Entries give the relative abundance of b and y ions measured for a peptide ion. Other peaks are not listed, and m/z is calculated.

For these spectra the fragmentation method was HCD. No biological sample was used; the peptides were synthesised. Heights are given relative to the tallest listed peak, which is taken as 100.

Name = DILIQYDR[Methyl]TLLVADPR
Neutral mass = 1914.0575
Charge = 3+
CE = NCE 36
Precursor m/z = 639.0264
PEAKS
175.119	8 [y1+]
229.118	37 [b2+]
272.172	100 [y2+]
342.202	17 [b3+]
455.286	2 [b4+]
557.304	2 [y5+]
670.388	4 [y6+]
730.896	3 [y12++]
783.472	4 [y7+]
787.438	2 [y13++]
843.981	1 [y14++]
1132.600	1 [b9+]
1245.684	1 [b10+]

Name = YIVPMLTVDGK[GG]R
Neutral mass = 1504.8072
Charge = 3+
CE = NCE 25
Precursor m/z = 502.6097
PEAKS
175.119	3 [y1+]
277.155	56 [b2+]
344.690	8 [y5++]
376.223	9 [b3+]
417.257	14 [y2+]
473.276	4 [b4+]
474.278	29 [y3+]
517.277	3 [y8++]
565.803	100 [y9++]
589.305	66 [y4+]
604.316	11 [b5+]
615.337	100 [y10++]
688.374	35 [y5+]
717.400	13 [b6+]
789.421	31 [y6+]
818.448	8 [b7+]
902.505	17 [y7+]
1033.546	6 [y8+]
1130.599	3 [y9+]

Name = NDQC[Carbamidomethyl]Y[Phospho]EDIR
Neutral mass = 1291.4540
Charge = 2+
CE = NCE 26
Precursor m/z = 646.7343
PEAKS
175.119	38 [y1+]
230.077	37 [b2+]
288.203	92 [y2+]
358.136	30 [b3+]
403.230	20 [y3+]
468.170	13 [y6++]
518.166	4 [b4+]
532.199	36 [y7++]
532.273	29 [y4+]
589.713	30 [y8++]
761.196	3 [b5+]
775.302	77 [y5+]
935.333	100 [y6+]
1005.266	12 [b7+]
1063.391	4 [y7+]

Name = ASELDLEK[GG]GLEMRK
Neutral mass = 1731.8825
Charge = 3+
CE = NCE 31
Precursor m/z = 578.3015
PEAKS
147.113	4 [y1+]
159.076	22 [b2+]
288.119	10 [b3+]
303.214	4 [y2+]
338.694	1 [y5++]
367.205	3 [y6++]
401.203	2 [b4+]
434.254	11 [y3+]
488.274	19 [y7++]
516.230	1 [b5+]
552.795	16 [y8++]
563.297	17 [y4+]
609.337	40 [y9++]
666.851	85 [y10++]
676.381	6 [y5+]
723.393	100 [y11++]
733.403	38 [y6+]
787.914	68 [y12++]
831.430	44 [y13++]
975.540	13 [y7+]
1104.583	9 [y8+]
1217.667	2 [y9+]
1332.694	3 [y10+]

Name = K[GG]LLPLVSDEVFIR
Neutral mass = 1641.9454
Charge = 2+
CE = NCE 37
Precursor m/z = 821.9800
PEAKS
175.119	7 [y1+]
288.203	2 [y2+]
356.229	9 [b2+]
435.271	3 [y3+]
469.313	30 [b3+]
534.340	6 [y4+]
587.827	2 [y10++]
663.382	18 [y5+]
778.409	2 [y6+]
865.441	15 [y7+]
964.510	13 [y8+]
1077.594	8 [y9+]
1174.647	100 [y10+]
1287.731	24 [y11+]
1400.815	4 [y12+]

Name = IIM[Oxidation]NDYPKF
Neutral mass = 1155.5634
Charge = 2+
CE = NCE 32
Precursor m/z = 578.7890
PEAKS
166.086	9 [y1+]
227.175	33 [b2+]
294.181	24 [y2+]
374.211	15 [b3+]
391.234	100 [y3+]
465.705	8 [y7++]
488.254	1 [b4+]
522.247	18 [y8++]
554.297	28 [y4+]
603.281	14 [b5+]
669.324	10 [y5+]
766.344	9 [b6+]
783.367	39 [y6+]
930.403	99 [y7+]
1043.487	25 [y8+]

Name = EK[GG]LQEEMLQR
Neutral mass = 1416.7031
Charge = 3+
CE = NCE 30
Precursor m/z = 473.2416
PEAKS
175.119	40 [y1+]
208.634	6 [y3++]
243.140	4 [b3++]
303.178	46 [y2+]
372.188	14 [b2+]
416.262	100 [y3+]
485.272	13 [b3+]
547.302	100 [y4+]
613.330	9 [b4+]
676.345	42 [y5+]
742.373	10 [b5+]
805.387	22 [y6+]
871.416	8 [b6+]

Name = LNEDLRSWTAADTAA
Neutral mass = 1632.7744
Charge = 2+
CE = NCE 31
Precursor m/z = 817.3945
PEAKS
161.092	39 [y2+]
228.134	59 [b2+]
262.140	32 [y3+]
357.177	22 [b3+]
377.167	8 [y4+]
448.204	14 [y5+]
472.204	22 [b4+]
519.241	10 [y6+]
558.278	26 [b9++]
585.288	44 [b5+]
593.796	36 [b10++]
620.289	31 [y7+]
629.315	28 [b11++]
686.828	89 [b12++]
737.352	96 [b13++]
741.389	41 [b6+]
828.421	17 [b7+]
1014.500	73 [b8+]
1115.548	66 [b9+]
1186.585	80 [b10+]
1257.622	100 [b11+]
1372.649	86 [b12+]
1473.697	13 [b13+]

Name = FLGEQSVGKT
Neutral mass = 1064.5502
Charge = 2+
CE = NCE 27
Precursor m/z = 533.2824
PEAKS
120.066	3 [y1+]
248.160	3 [y2+]
261.160	32 [b2+]
305.182	11 [y3+]
318.181	4 [b3+]
404.250	4 [y4+]
447.224	3 [b4+]
459.748	7 [y9++]
473.753	2 [b9++]
491.282	7 [y5+]
575.282	3 [b5+]
619.341	7 [y6+]
662.314	1 [b6+]
748.384	4 [y7+]
761.383	3 [b7+]
805.405	100 [y8+]
818.404	1 [b8+]
918.489	10 [y9+]

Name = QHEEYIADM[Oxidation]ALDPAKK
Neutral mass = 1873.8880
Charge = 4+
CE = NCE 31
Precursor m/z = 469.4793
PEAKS
147.113	32 [y1+]
222.152	12 [y4++]
266.125	7 [b2+]
275.208	5 [y2+]
346.245	4 [y3+]
395.167	6 [b3+]
443.298	100 [y4+]
445.244	27 [y8++]
502.758	23 [y9++]
524.210	30 [b4+]
538.276	54 [y10++]
558.325	33 [y5+]
594.818	5 [y11++]
671.409	24 [y6+]
687.273	64 [b5+]
742.446	38 [y7+]
800.357	13 [b6+]